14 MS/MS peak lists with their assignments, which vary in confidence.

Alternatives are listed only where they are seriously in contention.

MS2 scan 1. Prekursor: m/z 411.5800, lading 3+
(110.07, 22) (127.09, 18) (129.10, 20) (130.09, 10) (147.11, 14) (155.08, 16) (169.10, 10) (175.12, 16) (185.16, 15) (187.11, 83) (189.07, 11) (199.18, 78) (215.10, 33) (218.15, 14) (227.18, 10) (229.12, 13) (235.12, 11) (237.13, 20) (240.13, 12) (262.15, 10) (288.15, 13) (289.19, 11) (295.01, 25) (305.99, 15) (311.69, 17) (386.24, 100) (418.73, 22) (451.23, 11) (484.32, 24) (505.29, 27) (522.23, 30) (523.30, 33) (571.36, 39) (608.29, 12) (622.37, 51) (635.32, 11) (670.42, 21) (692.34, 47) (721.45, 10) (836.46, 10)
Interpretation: [Acetyl]-KLLDVVHPAAK
Assignment confidence: 0.85
Next best: K[Acetyl]LLDVVHPAAK, 0.05
Too few site-determining ions to place the modification firmly.
Ions assigned, assuming the first:
y1+: 147.11
y2+: 218.15
y3+: 289.19
y4+: 386.24
y5+: 523.30
y5++: 262.15
y6+: 622.37
y6++: 311.69
y8+: 836.46
y8++: 418.73
y1-H2O+: 129.10
y1-NH3+: 130.09
internal PAA: 240.13
internal DVVH: 451.23
Imm-H: 110.07

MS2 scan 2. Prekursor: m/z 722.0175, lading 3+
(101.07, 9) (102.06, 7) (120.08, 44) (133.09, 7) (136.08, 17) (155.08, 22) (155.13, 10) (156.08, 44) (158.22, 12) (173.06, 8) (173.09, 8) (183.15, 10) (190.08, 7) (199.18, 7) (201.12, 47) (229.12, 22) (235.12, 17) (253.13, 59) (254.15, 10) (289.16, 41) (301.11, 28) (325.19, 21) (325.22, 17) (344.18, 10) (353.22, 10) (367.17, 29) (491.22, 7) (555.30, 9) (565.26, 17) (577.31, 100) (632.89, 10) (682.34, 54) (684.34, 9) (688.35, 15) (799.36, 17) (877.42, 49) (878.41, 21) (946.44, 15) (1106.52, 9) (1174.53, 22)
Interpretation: GPVVMAEDFLDIN[Deamidated]GQPINPH
Assignment confidence: 0.90
Next best: GPVVMAEDFLDINGQ[Deamidated]PINPH, 0.10
Too few site-determining ions to place the modification firmly.
Ions assigned, assuming the first:
y1+: 156.08
y2+: 253.13
y3+: 367.17
y5+: 577.31
y5++: 289.16
y8+: 877.42
b2+: 155.08
b3+: 254.15
b4+: 353.22
b6+: 555.30
b7+: 684.34
b8+: 799.36
b9+: 946.44
b11+: 1174.53
y2-H2O+: 235.12
y6-NH3+: 688.35
a4+: 325.22
internal N[Deamidated]G: 173.06
internal LD-CO: 201.12
internal LD: 229.12
internal N[Deamidated]GQ: 301.11
internal PIN: 325.19
Imm-Q: 101.07
Imm-E: 102.06
Imm-F: 120.08

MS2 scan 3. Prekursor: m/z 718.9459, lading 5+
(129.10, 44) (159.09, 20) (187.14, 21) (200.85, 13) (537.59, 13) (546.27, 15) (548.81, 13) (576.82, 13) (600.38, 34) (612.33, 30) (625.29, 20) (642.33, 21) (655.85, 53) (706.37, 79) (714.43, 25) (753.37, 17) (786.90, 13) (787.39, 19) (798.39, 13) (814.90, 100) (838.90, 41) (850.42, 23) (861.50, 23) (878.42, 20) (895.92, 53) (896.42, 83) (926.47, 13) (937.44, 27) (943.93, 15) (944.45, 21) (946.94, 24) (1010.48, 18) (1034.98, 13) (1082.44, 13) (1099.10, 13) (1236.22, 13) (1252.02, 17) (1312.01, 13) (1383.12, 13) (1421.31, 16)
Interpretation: LTEGLHGFHVHEFGDNTAGC[Carbamidomethyl]TSAGPHFNPLSRK
Assignment confidence: 0.90
Ions assigned:
y5+: 600.38
y6+: 714.43
y7+: 861.50
y10++: 576.82
y11++: 612.33
y12++: 655.85
y13++: 706.37
y15++: 814.90
y16++: 850.42
b15++: 838.90
b16++: 895.92
b19++: 1010.48
y1-H2O+: 129.10
y20-H2O++: 1034.98
b17-H2O++: 937.44
a2+: 187.14
b16++ M+1: 896.42

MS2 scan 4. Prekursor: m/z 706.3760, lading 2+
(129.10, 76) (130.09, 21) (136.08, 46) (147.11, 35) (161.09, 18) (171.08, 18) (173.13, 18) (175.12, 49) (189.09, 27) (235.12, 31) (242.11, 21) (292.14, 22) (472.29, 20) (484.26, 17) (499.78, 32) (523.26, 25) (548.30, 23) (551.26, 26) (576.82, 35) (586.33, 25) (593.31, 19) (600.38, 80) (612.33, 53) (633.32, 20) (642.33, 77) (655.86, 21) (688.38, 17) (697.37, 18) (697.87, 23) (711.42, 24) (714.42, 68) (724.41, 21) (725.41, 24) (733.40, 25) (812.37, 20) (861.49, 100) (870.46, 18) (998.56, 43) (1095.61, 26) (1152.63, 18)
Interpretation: TSAGPHFNPLSRK
Assignment confidence: 0.99
Ions assigned:
y1+: 147.11
y5+: 600.38
y6+: 714.42
y7+: 861.49
y8+: 998.56
y8++: 499.78
y9+: 1095.61
y9++: 548.30
y10+: 1152.63
y10++: 576.82
y11++: 612.33
y12++: 655.86
b2+: 189.09
b6+: 551.26
b8+: 812.37
b12++: 633.32
y1-H2O+: 129.10
y1-NH3+: 130.09
b2-H2O+: 171.08
b3-H2O+: 242.11
a2+: 161.09
a6+: 523.26
prec-H2O++: 697.37
internal PH: 235.12
internal GPH: 292.14
prec-H2O++ M+1: 697.87

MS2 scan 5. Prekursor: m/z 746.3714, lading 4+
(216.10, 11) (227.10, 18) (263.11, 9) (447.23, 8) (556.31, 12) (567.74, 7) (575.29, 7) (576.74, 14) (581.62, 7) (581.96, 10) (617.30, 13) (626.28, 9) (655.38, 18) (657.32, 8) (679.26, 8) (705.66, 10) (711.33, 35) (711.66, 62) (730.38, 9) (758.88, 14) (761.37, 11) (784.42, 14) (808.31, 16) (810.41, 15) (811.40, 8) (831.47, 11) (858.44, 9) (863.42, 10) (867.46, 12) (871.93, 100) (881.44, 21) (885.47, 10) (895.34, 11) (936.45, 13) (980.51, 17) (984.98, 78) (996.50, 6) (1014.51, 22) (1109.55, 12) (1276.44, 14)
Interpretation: KVEQAVETEPEPELRQQTEWQSGQR
Assignment confidence: 0.99
Ions assigned:
y4+: 447.23
y5+: 575.29
y6+: 761.37
y12++: 758.88
y14++: 871.93
y14+++: 581.62
y15++: 936.45
y16++: 984.98
y22++++: 657.32
b5+: 556.31
b6+: 655.38
b7+: 784.42
b8+: 885.47
b9+: 1014.51
b17++: 996.50
y14-NH3++: 863.42
b8-H2O+: 867.46
internal QS: 216.10
internal EP: 227.10
y14+++ M+1: 581.96

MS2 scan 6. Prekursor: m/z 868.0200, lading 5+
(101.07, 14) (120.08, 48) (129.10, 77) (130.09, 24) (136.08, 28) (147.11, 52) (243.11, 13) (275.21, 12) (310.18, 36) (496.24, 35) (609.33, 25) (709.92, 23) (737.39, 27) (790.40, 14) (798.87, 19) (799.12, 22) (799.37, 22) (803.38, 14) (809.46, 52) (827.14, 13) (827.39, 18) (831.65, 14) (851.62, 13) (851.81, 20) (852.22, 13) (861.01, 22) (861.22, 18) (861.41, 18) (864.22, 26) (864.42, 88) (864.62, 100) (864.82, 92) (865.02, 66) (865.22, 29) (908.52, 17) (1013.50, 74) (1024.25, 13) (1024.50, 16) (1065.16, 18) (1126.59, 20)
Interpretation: EC[Carbamidomethyl]YAKVFDEFKPLVEEPQNLIKQNC[Carbamidomethyl]ELFEQLGEYK via the M+1 peak
Assignment confidence: 0.15
Next best: EC[Carbamidomethyl]YAKVFDEFKPLVEEPQN[Deamidated]LIKQNC[Carbamidomethyl]ELFEQLGEYK, 0.15; EC[Carbamidomethyl]YAKVFDEFKPLVEEPQNLIKQN[Deamidated]C[Carbamidomethyl]ELFEQLGEYK, 0.15; EC[Carbamidomethyl]YAKVFDEFKPLVEEPQNLIKQ[Deamidated]NC[Carbamidomethyl]ELFEQLGEYK, 0.10; something unlisted, 0.45
Ions assigned, assuming the first:
y1+: 147.11
y2+: 310.18
y4+: 496.24
y5+: 609.33
y6+: 737.39
y8+: 1013.50
y9+: 1126.59
y1-H2O+: 129.10
y1-NH3+: 130.09
prec-H2O^5: 864.22
prec-NH3^5: 864.42
Imm-Q: 101.07
Imm-F: 120.08
Imm-Y: 136.08
prec-NH3^5 M+1: 864.62
prec-NH3^5 M+2: 864.82
prec-NH3^5 M+3: 865.02

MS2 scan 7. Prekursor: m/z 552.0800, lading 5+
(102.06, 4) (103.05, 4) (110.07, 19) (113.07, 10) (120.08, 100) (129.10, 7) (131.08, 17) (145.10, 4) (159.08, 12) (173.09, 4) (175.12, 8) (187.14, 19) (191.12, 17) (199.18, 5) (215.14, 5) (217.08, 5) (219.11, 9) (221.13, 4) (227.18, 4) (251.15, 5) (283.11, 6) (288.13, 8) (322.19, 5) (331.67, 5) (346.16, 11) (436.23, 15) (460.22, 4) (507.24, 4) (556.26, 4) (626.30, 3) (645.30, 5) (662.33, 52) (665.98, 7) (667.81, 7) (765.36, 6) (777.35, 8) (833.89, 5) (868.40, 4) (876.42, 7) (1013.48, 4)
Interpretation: [Acetyl]-KGTFATLSELHC[Carbamidomethyl]DKLHVDPENFR
Assignment confidence: 0.90
Ions assigned:
y1+: 175.12
y2+: 322.19
y3+: 436.23
y5+: 662.33
y5++: 331.67
y6+: 777.35
y7+: 876.42
y8+: 1013.48
y8++: 507.24
y12++: 765.36
y13++: 833.89
y13+++: 556.26
y16+++: 665.98
y5-NH3+: 645.30
internal GT-CO: 131.08
internal AT-CO: 145.10
internal GT: 159.08
internal AT: 173.09
internal TL-CO: 187.14
internal FA-CO: 191.12
internal TL: 215.14
internal SE: 217.08
internal FA: 219.11
internal LH: 251.15
Imm-E: 102.06
Imm-H: 110.07
Imm-F: 120.08

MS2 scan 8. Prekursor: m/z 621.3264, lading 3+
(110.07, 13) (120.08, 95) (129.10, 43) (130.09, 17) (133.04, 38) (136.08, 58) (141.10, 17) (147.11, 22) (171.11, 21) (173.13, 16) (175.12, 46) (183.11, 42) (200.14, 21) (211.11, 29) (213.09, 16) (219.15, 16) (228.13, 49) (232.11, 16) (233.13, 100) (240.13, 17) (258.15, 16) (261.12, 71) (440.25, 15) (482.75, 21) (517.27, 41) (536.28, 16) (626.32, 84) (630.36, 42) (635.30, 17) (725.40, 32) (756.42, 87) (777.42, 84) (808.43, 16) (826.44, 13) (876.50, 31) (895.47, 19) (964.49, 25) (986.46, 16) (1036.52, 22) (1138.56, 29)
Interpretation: IRGSPDVTC[Carbamidomethyl]VFLNVER
Assignment confidence: 0.99
Ions assigned:
y1+: 175.12
y4+: 517.27
y5+: 630.36
y6+: 777.42
y7+: 876.50
y8+: 1036.52
b6+: 626.32
b7+: 725.40
b8+: 826.44
b9+: 986.46
b8-H2O+: 808.43
Imm-F: 120.08
Imm-C(cam): 133.04

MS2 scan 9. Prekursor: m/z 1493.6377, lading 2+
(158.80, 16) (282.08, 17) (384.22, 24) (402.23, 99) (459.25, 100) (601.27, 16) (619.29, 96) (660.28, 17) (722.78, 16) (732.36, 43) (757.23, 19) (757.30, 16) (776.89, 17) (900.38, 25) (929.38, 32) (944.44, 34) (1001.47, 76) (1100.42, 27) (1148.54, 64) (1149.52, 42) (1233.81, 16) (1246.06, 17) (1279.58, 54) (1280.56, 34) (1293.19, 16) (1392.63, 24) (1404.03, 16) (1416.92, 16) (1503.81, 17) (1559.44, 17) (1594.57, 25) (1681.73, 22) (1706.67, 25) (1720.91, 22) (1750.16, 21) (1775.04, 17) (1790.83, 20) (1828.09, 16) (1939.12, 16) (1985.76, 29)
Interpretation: SLDQTDMHGDSEYNIMFGPDIC[Carbamidomethyl]GPGTK via the M+1 peak
Assignment confidence: 0.85
Next best: something unlisted, 0.15
Ions assigned:
y4+: 402.23
y5+: 459.25
y6+: 619.29
y7+: 732.36
y9+: 944.44
y10+: 1001.47
y11+: 1148.54
y12+: 1279.58
b6+: 660.28
b10+: 1100.42
b15+: 1706.67
y4-H2O+: 384.22
y6-H2O+: 601.27

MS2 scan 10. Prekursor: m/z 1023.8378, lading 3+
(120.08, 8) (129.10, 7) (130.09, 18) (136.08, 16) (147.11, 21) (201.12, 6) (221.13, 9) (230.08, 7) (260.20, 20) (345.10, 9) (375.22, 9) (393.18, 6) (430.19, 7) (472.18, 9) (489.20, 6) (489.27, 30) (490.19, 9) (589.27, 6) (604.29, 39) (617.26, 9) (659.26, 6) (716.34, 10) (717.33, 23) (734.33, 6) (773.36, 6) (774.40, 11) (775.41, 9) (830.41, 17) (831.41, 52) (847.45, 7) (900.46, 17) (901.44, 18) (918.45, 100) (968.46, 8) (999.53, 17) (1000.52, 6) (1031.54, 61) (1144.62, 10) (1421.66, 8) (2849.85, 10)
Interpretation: QNTYQVLAVTFNDTSDQIISGGIDNDIK
Assignment confidence: 0.90
Ions assigned:
y1+: 147.11
y2+: 260.20
y3+: 375.22
y4+: 489.27
y5+: 604.29
y7+: 774.40
y8+: 831.41
y10+: 1031.54
y11+: 1144.62
b6+: 734.33
b8+: 918.45
y1-H2O+: 129.10
y1-NH3+: 130.09
b4-H2O+: 489.20
b4-NH3+: 490.19
b5-H2O+: 617.26
b6-H2O+: 716.34
b6-NH3+: 717.33
b7-NH3+: 830.41
b8-H2O+: 900.46
b8-NH3+: 901.44
b9-H2O+: 999.53
b9-NH3+: 1000.52
internal VT: 201.12
internal ND: 230.08
internal DND: 345.10
internal TYQ: 393.18
Imm-F: 120.08
Imm-Y: 136.08

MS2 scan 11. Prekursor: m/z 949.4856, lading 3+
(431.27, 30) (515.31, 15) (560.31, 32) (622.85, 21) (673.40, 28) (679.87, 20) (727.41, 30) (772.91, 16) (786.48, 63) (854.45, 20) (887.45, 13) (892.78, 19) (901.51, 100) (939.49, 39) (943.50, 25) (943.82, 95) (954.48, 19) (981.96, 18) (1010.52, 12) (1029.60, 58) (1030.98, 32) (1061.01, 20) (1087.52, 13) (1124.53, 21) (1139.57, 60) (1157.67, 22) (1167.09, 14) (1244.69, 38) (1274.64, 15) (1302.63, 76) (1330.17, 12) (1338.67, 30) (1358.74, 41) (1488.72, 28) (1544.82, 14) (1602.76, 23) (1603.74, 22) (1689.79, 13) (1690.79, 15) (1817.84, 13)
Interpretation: AVTELGRPDAEYWNSQKDLLEQKR
Assignment confidence: 0.99
Ions assigned:
y3+: 431.27
y4+: 560.31
y5+: 673.40
y6+: 786.48
y7+: 901.51
y8+: 1029.60
y8++: 515.31
y9+: 1157.67
y10+: 1244.69
y10++: 622.85
y11+: 1358.74
y11++: 679.87
y12+: 1544.82
y12++: 772.91
y13++: 854.45
y15++: 954.48
y19++: 1167.09
y22++: 1338.67
b7+: 727.41
b9+: 939.49
b10+: 1010.52
b11+: 1139.57
b12+: 1302.63
b13+: 1488.72
b14+: 1602.76
b15+: 1689.79
b16+: 1817.84
b18++: 1030.98
y22-NH3++: 1330.17
a12+: 1274.64
prec-NH3+++: 943.82
b15+ M+1: 1690.79

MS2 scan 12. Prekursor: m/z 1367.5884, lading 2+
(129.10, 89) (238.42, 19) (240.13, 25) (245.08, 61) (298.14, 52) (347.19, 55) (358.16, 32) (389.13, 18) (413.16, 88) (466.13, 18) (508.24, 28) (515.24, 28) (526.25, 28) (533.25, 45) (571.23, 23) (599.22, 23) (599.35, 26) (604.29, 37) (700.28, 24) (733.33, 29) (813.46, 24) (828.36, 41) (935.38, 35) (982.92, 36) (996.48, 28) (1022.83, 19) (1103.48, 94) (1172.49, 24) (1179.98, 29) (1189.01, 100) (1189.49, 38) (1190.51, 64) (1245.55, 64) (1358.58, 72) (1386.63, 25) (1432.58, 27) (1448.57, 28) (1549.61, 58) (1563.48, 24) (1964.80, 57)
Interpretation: EDLPAEN[Deamidated]GETKTEESPASDEAGEKEA
Assignment confidence: 0.90
Ions assigned:
y3+: 347.19
y5+: 533.25
y6+: 604.29
y7+: 733.33
y9+: 935.38
y11+: 1103.48
y12+: 1190.51
y19++: 982.92
y23++: 1189.01
y24++: 1245.55
b2+: 245.08
b3+: 358.16
b5+: 526.25
y5-H2O+: 515.24
y12-H2O+: 1172.49
y23-H2O++: 1179.98
b5-H2O+: 508.24
prec-H2O++: 1358.58
internal PAE: 298.14
internal PAEN[Deamidated]: 413.16
internal PASDEA: 571.23
internal PAEN[Deamidated]GE: 599.22

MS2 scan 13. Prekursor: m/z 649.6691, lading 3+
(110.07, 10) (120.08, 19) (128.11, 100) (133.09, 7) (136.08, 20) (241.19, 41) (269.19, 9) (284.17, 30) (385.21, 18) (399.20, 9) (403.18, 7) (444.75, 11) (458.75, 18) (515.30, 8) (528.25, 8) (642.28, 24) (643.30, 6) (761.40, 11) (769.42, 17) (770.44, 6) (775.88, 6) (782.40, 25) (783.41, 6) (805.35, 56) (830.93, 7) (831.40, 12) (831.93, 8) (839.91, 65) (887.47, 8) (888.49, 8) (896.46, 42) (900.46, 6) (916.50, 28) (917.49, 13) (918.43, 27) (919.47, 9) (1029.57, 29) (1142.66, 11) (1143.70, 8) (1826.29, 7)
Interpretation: [Acetyl]-LLDTRQFLIYNEDHK
Assignment confidence: 0.99
Ions assigned:
y2+: 284.17
y3+: 399.20
y4+: 528.25
y5+: 642.28
y6+: 805.35
y6++: 403.18
y7+: 918.43
y12++: 782.40
y13++: 839.91
y14++: 896.46
b2+: 269.19
b6+: 769.42
b6++: 385.21
b7+: 916.50
b7++: 458.75
b8+: 1029.57
b8++: 515.30
b9+: 1142.66
y13-NH3++: 831.40
a1+: 128.11
a2+: 241.19
Imm-H: 110.07
Imm-F: 120.08
Imm-Y: 136.08

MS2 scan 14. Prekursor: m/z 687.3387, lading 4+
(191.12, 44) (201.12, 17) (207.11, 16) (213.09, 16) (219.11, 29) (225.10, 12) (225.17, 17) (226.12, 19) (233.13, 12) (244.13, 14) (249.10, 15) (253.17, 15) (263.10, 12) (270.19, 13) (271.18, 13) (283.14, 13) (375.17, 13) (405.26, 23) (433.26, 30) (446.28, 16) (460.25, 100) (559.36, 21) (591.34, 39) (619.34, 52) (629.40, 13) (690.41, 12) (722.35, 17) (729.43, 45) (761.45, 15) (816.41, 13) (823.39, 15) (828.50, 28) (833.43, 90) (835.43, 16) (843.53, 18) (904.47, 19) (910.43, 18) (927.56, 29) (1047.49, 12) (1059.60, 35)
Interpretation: RLYWVDAYFDKIEHSTFDGLDR
Assignment confidence: 0.90
Ions assigned:
y4+: 460.25
y6+: 722.35
y7+: 823.39
y8+: 910.43
y9+: 1047.49
b2+: 270.19
b3+: 433.26
b4+: 619.34
b6+: 833.43
b7+: 904.47
b2-NH3+: 253.17
b6-NH3+: 816.41
a3+: 405.26
a4+: 591.34
internal HS: 225.10
internal DK: 244.13
internal FD: 263.10

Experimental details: Sample: Homo sapiens. For these spectra the fragmentation method was HCD.